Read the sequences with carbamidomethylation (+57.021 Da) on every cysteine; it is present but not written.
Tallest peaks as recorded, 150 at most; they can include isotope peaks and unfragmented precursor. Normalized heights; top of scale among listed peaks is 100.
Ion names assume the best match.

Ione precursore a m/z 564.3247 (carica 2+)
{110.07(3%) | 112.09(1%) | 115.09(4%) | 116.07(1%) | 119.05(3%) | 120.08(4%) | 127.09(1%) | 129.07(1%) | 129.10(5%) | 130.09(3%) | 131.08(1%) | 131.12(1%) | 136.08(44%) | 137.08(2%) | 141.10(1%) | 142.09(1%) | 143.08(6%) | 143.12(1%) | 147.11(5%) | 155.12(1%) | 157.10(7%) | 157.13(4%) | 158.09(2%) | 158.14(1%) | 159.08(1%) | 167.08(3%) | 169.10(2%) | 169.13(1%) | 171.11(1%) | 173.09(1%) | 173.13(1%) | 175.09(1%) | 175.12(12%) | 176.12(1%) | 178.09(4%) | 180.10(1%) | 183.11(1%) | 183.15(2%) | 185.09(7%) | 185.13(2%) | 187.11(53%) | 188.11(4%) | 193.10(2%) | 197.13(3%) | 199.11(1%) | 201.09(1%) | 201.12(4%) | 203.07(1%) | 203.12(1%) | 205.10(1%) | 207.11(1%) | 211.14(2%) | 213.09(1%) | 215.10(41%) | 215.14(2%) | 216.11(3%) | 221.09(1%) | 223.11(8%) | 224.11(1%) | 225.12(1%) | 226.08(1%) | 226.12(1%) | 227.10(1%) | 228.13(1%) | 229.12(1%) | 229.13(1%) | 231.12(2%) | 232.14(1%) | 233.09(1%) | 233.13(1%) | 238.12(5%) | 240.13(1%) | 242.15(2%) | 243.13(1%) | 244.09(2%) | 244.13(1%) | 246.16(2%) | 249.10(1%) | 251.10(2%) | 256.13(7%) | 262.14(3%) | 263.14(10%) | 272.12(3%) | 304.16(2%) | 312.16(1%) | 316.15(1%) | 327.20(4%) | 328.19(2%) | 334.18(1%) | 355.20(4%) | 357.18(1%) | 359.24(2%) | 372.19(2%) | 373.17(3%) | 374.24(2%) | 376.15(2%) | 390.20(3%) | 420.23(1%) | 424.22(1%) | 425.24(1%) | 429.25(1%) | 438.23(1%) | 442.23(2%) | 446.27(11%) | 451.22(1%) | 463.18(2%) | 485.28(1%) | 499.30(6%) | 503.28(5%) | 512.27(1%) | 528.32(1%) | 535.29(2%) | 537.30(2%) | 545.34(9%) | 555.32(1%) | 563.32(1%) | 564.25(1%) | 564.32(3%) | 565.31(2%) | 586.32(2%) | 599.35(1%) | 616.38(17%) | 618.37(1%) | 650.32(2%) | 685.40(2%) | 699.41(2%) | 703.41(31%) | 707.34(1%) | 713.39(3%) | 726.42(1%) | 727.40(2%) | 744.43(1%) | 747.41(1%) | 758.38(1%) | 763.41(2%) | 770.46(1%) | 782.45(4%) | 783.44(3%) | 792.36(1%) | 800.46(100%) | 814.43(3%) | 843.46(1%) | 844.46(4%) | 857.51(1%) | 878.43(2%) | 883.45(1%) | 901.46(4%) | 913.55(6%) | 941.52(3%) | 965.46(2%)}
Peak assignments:
| m/z | ion |
|---|---|
| 112.09 | imm(R-NH3) |
| 131.08 | internal-SA-CO |
| 143.12 | internal-AV-CO |
| 157.10 | internal-PS-CO |
| 157.13 | internal-IA-CO |
| 158.09 | y1-NH3 |
| 158.14 | internal-IA-CO M+1 |
| 159.08 | internal-SA |
| 167.08 | internal-PS-H2O |
| 171.11 | internal-AV |
| 173.13 | internal-SI-CO |
| 175.12 | y1 |
| 176.12 | y1 M+1 |
| 183.11 | internal-SI-H2O |
| 183.15 | internal-LP-CO |
| 185.09 | internal-PS |
| 185.13 | internal-IA |
| 187.11 | a2 |
| 188.11 | a2 M+1 |
| 201.12 | internal-SI |
| 211.14 | internal-LP |
| 215.10 | b2 |
| 216.11 | b2 M+1 |
| 229.13 | y2-NH3 |
| 238.12 | internal-PSA-H2O |
| 246.16 | y2 |
| 256.13 | internal-PSA |
| 328.19 | b3 |
| 355.20 | internal-PSAV |
| 359.24 | y3 |
| 425.24 | b4 |
| 429.25 | y4-NH3 |
| 442.23 | internal-PSAVS |
| 446.27 | y4 |
| 512.27 | b5 |
| 528.32 | y5-NH3 |
| 545.34 | y5 |
| 555.32 | p-H2O++ |
| 564.32 | p++ |
| 599.35 | y6-NH3 |
| 616.38 | y6 |
| 685.40 | y7-H2O |
| 703.41 | y7 |
| 782.45 | y8-H2O |
| 783.44 | y8-NH3 |
| 800.46 | y8 |
| 913.55 | y9 |
Candidates: {"DVLPSAVSIAR": "secure"}
Modified residues: none; Monoisotopic mass: 1126.6346 Da; Error: +0.2 ppm; Stretches of unproven order: D1-V2

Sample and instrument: The study's record names Spodoptera frugiperda and Trichoplusia ni. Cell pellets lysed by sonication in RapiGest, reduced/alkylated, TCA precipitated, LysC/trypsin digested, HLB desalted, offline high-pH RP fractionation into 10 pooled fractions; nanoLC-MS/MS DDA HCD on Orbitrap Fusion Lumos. Sample details: strain: Sf21; material: cells; extract: tryptic peptides, high pH reversed-phase prefractionated; method: MaxQuant Andromeda peak list, HCD FTMS. Enzyme used for proteolysis: trypsin. Note that fragments of known charge are reported as if singly charged.